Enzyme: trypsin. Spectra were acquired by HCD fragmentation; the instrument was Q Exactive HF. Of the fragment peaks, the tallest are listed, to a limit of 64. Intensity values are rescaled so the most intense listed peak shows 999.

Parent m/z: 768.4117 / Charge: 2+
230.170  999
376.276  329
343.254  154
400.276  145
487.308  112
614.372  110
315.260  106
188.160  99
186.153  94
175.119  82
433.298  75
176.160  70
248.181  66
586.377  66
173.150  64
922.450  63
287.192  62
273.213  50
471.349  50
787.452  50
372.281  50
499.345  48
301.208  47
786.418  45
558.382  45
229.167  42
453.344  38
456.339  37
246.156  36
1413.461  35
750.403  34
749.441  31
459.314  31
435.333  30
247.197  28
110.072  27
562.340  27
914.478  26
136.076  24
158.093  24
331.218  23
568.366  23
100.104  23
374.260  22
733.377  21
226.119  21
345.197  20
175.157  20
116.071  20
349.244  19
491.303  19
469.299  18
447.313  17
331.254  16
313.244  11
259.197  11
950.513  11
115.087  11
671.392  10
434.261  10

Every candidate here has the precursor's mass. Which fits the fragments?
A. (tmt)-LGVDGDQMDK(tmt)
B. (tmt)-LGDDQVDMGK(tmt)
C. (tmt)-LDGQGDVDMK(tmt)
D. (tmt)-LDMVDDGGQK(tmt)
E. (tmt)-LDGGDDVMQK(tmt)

A

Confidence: confident
Assigned peaks: [(230.170, "intact tag"), (315.260, "a1"), (343.254, "b1"), (372.281, "a2"), (376.276, "y1"), (400.276, "b2"), (471.349, "a3"), (491.303, "y2"), (499.345, "b3"), (586.377, "a4"), (614.372, "b4"), (671.392, "b5"), (733.377, "y4-NH3"), (750.403, "y4"), (786.418, "b6"), (914.478, "b7"), (922.450, "y6")]